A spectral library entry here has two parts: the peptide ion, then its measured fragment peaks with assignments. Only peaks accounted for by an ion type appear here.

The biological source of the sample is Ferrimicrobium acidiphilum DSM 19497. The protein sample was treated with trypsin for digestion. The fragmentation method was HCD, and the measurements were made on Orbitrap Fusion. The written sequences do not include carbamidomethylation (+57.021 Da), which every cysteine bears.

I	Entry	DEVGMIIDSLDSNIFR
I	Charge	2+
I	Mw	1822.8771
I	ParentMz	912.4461
245.078(150) b2;
344.146(52) b3;
401.167(148) b4;
532.206(163) b5;
636.348(156) y5;
645.298(62) b6;
751.375(177) y6;
864.455(109) y7;
951.496(294) y8;
1066.519(619) y9;
1179.604(1000) y10;
1292.687(461) y11;
1480.740(254) y13
Probability correct: 99%

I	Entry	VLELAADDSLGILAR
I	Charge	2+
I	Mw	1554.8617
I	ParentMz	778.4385
171.112(16) internal LG;
175.118(30) y1;
185.127(32) internal LA;
185.164(271) a2;
213.159(332) b2;
215.138(51) internal LE-CO;
243.133(101) internal LE;
246.156(47) y2;
284.197(33) internal LGI;
314.171(63) internal ELA;
342.202(328) b3;
356.219(73) internal LEL;
359.240(154) y3;
427.252(31) internal LELA;
455.287(65) b4;
472.326(27) y4;
526.324(59) b5;
529.347(146) y5;
607.845(30) y12++;
642.430(73) y6;
729.461(188) y7;
844.489(234) y8;
959.515(521) y9;
1012.549(29) y10-H2O;
1030.553(1000) y10;
1084.559(31) b11;
1101.588(991) y11;
1214.671(419) y12;
1325.704(44) y13-H2O;
1343.713(336) y13
Probability correct: 99%

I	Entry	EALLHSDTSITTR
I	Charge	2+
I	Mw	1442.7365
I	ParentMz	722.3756
175.118(103) y1;
314.171(183) b3;
500.240(60) y9-H2O++;
509.248(311) y9++;
564.313(103) b5;
565.795(128) y10++;
622.330(133) y11++;
793.409(109) y7;
849.401(525) b8-H2O;
880.431(551) y8;
936.431(1000) b9-H2O;
1017.485(519) y9;
1130.574(84) y10
Probability correct: 99%